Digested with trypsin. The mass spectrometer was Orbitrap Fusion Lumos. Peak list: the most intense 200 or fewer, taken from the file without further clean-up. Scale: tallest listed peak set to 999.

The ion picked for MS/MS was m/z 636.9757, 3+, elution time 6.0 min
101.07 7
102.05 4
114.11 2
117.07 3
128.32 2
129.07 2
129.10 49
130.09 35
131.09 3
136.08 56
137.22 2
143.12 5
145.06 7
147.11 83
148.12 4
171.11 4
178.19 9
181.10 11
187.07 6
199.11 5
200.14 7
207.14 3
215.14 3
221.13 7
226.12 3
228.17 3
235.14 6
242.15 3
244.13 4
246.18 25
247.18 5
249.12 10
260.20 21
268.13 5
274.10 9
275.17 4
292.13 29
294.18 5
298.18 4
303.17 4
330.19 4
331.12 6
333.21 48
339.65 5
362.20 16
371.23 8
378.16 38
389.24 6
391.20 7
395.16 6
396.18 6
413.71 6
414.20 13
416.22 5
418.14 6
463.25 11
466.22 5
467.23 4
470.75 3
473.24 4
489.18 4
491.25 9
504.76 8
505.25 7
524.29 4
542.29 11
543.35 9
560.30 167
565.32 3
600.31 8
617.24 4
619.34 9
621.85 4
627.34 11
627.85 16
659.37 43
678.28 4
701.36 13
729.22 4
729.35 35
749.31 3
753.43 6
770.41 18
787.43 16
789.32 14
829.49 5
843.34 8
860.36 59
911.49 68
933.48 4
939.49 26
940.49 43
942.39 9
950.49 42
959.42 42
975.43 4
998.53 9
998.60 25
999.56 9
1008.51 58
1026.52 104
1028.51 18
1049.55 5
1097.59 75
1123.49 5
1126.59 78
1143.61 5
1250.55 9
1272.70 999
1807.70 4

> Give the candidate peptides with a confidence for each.
DKQC[Carbamidomethyl]EQAVYQVPTSQK (0.99)

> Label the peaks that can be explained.
y5 (560.30), y1 (147.11), b7 (860.36), immonium Y (136.08), y1-18 (129.10), y6 (659.37), y8 (950.49), b8 (959.42), y1-17 (130.09), y3 (362.20), y7 (787.43), b6 (789.32), internal PTSQ (414.20), y4 (463.25), y5-18 (542.29), b8-17 (942.39), b10 (1250.55), immonium Q (101.07), internal VYQ (391.20), internal QC[Carbamidomethyl]E (418.14), b6^2 (395.16), y9 (1049.55), immonium E (102.05), internal C[Carbamidomethyl]EQA (489.18), y1 M+1 (148.12), b2 (244.13), y2 (275.17), internal VPT (298.18), y8-17^2 (467.23), b2-18 (226.12), y1-17 M+1 (131.09)

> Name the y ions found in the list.
y1, y2, y3, y4, y5, y6, y7, y8 and y9.

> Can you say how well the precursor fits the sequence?
Calculated m/z 636.9755 implies an error of +0.3 ppm.

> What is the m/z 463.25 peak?
The ion y4 accounts for m/z 463.25: the last 4 residues (TSQK), charge 1+.